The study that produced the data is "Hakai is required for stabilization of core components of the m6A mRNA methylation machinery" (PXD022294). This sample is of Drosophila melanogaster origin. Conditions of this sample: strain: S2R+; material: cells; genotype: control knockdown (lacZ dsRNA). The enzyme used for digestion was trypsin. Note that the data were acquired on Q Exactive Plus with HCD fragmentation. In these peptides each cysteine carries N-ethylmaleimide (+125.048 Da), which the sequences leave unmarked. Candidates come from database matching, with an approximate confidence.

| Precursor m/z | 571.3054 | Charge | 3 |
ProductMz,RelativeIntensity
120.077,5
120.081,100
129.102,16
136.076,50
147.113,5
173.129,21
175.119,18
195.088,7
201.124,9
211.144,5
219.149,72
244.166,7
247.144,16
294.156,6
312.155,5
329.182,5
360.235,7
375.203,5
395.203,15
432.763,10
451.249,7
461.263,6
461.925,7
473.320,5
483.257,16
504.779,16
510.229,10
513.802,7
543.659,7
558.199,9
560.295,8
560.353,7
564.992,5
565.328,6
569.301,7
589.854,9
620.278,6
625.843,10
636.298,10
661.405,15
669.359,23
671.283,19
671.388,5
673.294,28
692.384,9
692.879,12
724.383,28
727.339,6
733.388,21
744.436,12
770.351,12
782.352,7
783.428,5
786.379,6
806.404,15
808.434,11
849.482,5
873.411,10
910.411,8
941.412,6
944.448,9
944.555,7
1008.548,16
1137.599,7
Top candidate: FVQSLESIM(+15.99)TSLGKR 99%
Mods: oxidation on M9 | Chemical formula: C74H126N20O24S | Precursor error: -1.8 ppm | Share of listed intensity explained: 54% | Bonds covered: 12 of 14 | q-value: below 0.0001 | Organism: Drosophila melanogaster | Neutral mass: 1710.894 Da | Stretches of unproven order: F1-V2, G13-K14
Marked peaks: [(175.119, "y1"), (360.235, "y3"), (473.320, "y4"), (560.353, "y5"), (661.405, "y6"), (808.434, "y7"), (461.263, "y8(2+)"), (1008.548, "y9"), (504.779, "y9(2+)"), (1137.599, "y10"), (569.301, "y10(2+)"), (625.843, "y11(2+)"), (669.359, "y12(2+)"), (733.388, "y13(2+)"), (247.144, "b2"), (375.203, "b3"), (744.436, "y7-CH4SO"), (944.555, "y9-CH4SO"), (560.295, "y10-H2O(2+)"), (724.383, "y13-H2O(2+)"), (219.149, "a2"), (173.129, "internal-SL-CO"), (201.124, "internal-SL"), (329.182, "internal-QSL"), (120.081, "Imm-F")]
Another precursor seems to contribute: HSM(+15.99)EGLVASLYDYGR (3+, m/z 571.93): y3 395.203, y4 510.229, b5 558.199, b6 671.283, y5 673.294, b7 770.351, y6 786.379, y7 873.411, y8 944.448